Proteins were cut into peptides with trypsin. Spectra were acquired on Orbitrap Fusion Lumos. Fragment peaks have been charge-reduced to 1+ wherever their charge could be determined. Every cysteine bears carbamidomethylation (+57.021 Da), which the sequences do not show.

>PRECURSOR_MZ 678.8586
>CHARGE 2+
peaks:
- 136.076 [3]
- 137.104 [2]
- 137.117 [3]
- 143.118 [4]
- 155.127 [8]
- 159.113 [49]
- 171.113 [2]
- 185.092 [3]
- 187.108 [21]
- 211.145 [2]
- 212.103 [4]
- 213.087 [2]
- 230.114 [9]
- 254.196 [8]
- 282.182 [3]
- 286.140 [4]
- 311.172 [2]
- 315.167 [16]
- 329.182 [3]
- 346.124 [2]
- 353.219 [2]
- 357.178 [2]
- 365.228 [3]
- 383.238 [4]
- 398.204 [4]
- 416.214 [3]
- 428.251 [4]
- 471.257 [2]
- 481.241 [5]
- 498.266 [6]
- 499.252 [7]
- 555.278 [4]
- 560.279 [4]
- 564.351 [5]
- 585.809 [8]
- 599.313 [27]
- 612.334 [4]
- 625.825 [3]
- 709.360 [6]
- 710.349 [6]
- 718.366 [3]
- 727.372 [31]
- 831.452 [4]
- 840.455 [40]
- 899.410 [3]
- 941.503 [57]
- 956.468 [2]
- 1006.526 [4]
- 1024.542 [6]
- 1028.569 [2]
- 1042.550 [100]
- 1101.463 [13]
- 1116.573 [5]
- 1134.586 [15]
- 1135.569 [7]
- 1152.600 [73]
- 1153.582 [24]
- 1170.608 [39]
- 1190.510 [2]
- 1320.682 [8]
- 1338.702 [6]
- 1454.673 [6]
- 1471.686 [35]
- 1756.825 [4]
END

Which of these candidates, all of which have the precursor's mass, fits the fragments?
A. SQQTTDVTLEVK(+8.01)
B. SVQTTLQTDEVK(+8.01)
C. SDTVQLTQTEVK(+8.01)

B

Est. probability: 0.99
Explained peaks: 155.127 [y(1)+ +K(+8.01)], 254.196 [y(2)+ +V], 383.238 [y(3)+ +E], 498.266 [y(4)+ +D], 599.313 [y(5)+ +T], 727.372 [y(6)+ +Q], 840.455 [y(7)+ +L], 941.503 [y(8)+ +T], 471.257 [y(8)++], 1042.550 [y(9)+ +T], 1170.608 [y(10)+ +Q], 585.809 [y(10)++], 187.108 [b(2)+ +SV], 315.167 [b(3)+ +Q], 416.214 [b(4)+ +T], 137.117 [y(1)-H2O+], 365.228 [y(3)-H2O+], 481.241 [y(4)-NH3+], 709.360 [y(6)-H2O+], 710.349 [y(6)-NH3+], 1024.542 [y(9)-H2O+], 1152.600 [y(10)-H2O+], 1153.582 [y(10)-NH3+], 398.204 [b(4)-H2O+], 499.252 [b(5)-H2O+], 612.334 [b(6)-H2O+], 956.468 [b(9)-H2O+], 159.113 [a(2)+], 212.103 [internal-QT-H2O], 230.114 [internal-QT], 311.172 [internal-VQT-H2O], 329.182 [internal-VQT], 346.124 [internal-TDE]